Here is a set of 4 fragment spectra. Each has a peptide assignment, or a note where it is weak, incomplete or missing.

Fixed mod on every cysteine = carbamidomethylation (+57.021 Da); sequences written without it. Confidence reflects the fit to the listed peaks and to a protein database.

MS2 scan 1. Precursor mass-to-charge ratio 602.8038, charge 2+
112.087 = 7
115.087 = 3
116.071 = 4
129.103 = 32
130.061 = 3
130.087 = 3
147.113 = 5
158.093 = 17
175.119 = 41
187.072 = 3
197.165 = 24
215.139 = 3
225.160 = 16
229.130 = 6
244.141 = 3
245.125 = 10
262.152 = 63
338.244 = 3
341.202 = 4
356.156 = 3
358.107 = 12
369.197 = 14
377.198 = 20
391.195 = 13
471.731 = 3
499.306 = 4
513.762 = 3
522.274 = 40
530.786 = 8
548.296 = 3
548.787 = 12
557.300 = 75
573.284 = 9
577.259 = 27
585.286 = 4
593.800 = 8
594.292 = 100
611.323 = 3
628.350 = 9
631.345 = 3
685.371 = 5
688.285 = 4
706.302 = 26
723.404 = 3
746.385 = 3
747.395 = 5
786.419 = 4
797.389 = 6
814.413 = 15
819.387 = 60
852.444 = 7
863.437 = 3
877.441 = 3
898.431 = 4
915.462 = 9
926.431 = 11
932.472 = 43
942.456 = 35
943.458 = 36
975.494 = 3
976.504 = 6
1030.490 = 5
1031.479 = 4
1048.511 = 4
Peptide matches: no peptide assigned

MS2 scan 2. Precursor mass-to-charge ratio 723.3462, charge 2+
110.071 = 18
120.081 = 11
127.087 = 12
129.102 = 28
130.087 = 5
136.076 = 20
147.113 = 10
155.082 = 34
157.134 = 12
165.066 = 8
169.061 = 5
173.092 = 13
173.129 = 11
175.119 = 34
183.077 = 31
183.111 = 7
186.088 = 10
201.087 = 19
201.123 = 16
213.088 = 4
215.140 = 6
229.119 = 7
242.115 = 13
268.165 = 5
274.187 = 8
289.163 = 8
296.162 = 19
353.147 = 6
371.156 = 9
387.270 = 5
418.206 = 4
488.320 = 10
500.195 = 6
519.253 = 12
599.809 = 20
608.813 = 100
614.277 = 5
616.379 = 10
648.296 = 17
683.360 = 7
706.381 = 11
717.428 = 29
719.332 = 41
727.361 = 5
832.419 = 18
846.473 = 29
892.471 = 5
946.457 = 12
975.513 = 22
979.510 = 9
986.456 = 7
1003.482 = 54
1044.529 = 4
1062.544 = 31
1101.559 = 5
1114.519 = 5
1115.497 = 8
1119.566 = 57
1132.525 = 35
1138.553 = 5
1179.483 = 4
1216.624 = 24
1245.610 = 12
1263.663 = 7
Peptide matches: not identified

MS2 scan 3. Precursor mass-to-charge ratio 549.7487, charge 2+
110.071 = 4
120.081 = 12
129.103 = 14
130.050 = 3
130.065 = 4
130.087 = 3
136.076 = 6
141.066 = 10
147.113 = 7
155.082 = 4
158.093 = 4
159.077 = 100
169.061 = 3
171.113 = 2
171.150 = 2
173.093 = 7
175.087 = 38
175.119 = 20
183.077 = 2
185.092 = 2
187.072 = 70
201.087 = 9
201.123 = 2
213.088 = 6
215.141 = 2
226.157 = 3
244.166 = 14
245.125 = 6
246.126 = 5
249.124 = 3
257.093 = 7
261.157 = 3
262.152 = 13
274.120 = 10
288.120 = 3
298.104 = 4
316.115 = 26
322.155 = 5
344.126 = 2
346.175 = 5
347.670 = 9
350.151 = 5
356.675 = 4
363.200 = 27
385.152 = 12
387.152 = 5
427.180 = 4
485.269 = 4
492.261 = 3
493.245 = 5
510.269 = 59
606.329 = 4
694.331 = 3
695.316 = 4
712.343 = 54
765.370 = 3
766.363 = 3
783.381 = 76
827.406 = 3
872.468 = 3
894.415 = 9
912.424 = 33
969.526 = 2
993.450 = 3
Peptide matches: no confident match

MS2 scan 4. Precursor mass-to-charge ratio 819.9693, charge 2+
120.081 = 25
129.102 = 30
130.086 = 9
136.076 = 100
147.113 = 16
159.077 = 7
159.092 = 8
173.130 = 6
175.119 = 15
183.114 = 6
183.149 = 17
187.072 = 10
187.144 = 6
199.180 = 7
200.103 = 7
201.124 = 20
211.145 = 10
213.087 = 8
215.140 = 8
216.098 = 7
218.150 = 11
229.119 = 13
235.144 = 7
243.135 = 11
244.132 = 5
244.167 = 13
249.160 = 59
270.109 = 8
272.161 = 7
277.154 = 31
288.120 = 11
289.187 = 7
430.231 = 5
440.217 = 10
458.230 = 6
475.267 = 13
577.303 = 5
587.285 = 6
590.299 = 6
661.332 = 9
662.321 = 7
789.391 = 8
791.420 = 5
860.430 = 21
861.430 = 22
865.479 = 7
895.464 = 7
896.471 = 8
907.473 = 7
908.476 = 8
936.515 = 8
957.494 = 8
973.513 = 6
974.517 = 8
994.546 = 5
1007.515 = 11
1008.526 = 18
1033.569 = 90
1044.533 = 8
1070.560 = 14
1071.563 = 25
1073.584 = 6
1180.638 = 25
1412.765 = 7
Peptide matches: none found

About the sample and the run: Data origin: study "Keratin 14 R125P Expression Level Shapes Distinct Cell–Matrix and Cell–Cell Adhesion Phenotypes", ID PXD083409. Material from Homo sapiens was analysed. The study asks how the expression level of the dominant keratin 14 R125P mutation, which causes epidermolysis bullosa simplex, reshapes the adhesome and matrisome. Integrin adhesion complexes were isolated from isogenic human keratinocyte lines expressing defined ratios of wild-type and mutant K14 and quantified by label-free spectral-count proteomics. Digestion was done with trypsin. Tandem mass spectra were obtained on Q Exactive HF.